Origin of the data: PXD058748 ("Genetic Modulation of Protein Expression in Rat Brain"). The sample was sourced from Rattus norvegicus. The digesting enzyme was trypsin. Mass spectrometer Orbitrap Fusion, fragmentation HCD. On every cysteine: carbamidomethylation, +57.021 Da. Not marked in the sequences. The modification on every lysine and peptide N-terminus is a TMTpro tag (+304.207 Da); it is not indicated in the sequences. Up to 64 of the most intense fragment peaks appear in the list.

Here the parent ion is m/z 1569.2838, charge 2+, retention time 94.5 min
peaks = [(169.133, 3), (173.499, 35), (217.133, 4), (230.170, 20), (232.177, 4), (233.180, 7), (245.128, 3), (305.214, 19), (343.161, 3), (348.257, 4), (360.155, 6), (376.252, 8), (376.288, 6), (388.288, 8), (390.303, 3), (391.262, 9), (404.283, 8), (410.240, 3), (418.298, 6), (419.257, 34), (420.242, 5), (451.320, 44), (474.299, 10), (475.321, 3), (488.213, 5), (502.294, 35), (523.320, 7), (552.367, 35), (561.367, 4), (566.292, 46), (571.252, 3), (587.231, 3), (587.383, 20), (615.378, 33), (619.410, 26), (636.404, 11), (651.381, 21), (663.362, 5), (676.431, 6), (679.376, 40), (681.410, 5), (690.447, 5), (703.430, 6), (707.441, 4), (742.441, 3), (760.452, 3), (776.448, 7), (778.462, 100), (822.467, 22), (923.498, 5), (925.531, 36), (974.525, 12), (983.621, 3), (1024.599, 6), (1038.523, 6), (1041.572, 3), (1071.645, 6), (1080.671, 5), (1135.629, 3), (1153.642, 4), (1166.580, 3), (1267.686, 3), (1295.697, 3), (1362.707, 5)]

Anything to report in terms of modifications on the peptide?
Yes. Mods: oxidation on M2 and oxidation on M8.

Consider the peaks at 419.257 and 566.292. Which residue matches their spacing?
The spacing comes out at 147.035. That corresponds to methionine (M) with oxidation, residue mass 147.035.

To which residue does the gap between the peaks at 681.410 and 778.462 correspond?
Observed 97.052, residue mass 97.053, matched to proline (P).

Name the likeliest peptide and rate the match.
NM[Oxidation]IPFDQM[Oxidation]TIDDLNEVFPETK
Estimated confidence: 0.99
Runners-up: none found

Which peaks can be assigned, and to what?
y1 +K	451.320
y2 +T	552.367
y3 +E	681.410
y4 +P	778.462
y5 +F	925.531
y6 +V	1024.599
y7 +E	1153.642
y8 +N	1267.686
b1 +N	419.257
b2 +M[Oxidation]	566.292
b3 +I	679.376
b5 +PF	923.498
b6 +D	1038.523
b7 +Q	1166.580
y4-H2O	760.452
y7-H2O	1135.629
b2-CH4SO	502.294
b3-CH4SO	615.378
b6-CH4SO	974.525
a1	391.262
a3	651.381
int PF-CO	217.133
int PF	245.128
int DLN	343.161
int PFD	360.155
int PFDQ	488.213
intact tag	305.214

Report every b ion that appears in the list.
b1, b2, b3, b5, b6 and b7.

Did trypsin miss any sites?
Missed sites: 0.

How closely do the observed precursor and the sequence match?
The error is -2.0 ppm, given a calculated m/z of 1569.2870.